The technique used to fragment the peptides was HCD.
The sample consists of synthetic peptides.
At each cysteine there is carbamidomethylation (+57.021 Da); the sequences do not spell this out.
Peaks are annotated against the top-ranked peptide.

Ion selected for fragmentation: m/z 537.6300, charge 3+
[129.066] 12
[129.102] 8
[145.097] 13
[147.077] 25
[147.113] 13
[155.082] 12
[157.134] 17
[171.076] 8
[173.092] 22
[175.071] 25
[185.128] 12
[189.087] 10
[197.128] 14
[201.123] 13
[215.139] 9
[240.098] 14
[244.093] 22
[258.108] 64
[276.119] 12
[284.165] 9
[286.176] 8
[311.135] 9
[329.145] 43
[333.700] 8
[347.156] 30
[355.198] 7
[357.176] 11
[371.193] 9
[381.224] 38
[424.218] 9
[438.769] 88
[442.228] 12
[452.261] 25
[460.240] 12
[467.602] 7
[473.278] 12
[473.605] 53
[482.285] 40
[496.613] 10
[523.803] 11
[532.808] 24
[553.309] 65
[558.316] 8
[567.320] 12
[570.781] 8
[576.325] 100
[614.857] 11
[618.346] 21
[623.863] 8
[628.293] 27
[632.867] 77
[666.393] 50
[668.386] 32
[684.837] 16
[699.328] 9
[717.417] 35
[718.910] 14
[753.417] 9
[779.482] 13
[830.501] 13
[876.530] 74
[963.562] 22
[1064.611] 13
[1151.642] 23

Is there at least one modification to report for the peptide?
No, none.

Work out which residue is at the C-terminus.
K (lysine).

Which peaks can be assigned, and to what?
129.102: y(1)-H2O, 145.097: internal TA-CO, 147.077: a(2), 147.113: y(1), 155.082: internal TA-H2O, 157.134: internal AI-CO, 171.076: internal ST-H2O, 173.092: internal TA, 175.071: b(2), 185.128: internal AI, 189.087: internal ST, 197.128: internal LT-H2O, 201.123: internal IS, 215.139: internal LT, 258.108: b(3)-H2O, 276.119: b(3), 286.176: internal TAI, 329.145: b(4)-H2O, 333.700: y(6)^2, 347.156: b(4), 381.224: y(3), 438.769: y(8)^2, 442.228: b(5)-H2O, 452.261: y(4), 460.240: b(5), 473.278: y(9)-H2O^2, 482.285: y(9)^2, 523.803: y(10)-H2O^2, 532.808: y(10)^2, 553.309: y(5), 567.320: y(11)-H2O^2, 576.325: y(11)^2, 623.863: y(12)-H2O^2, 632.867: y(12)^2, 666.393: y(6), 668.386: y(13)^2, 718.910: y(14)^2, 753.417: y(15)-H2O^2, 779.482: y(7), 876.530: y(8), 963.562: y(9), 1064.611: y(10), 1151.642: y(11)

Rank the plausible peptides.
SSTAISTSPLLTAPHK
Match confidence: almost certain

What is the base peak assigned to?
The ion y(11)^2 accounts for m/z 576.325: the last 11 residues (STSPLLTAPHK), charge 2+.

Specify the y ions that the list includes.
y1, y3, y4, y5, y6, y7, y8, y9, y10, y11, y12, y13 and y14.

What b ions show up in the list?
b2, b3, b4 and b5.